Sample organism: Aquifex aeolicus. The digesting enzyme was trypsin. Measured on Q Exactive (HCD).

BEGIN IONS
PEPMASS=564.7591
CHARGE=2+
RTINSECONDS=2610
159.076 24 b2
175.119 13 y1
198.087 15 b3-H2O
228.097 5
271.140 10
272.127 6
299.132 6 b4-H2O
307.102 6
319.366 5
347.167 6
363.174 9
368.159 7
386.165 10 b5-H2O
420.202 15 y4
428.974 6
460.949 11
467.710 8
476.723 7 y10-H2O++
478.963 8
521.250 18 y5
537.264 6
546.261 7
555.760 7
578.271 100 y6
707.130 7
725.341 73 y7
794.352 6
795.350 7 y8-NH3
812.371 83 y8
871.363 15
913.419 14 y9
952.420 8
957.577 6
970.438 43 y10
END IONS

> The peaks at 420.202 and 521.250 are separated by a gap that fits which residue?
It works out to 101.048, which fits threonine (T) (residue mass 101.048).

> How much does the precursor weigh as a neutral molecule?
Taking the proton mass 1.00728 off the m/z and then multiplying by 2 gives 1127.504 Da.

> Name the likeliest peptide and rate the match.
GTGTSFGTGGMR
Est. probability: 99%

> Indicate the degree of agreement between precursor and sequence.
By calculation the m/z is 564.7588, which means an error of +0.6 ppm.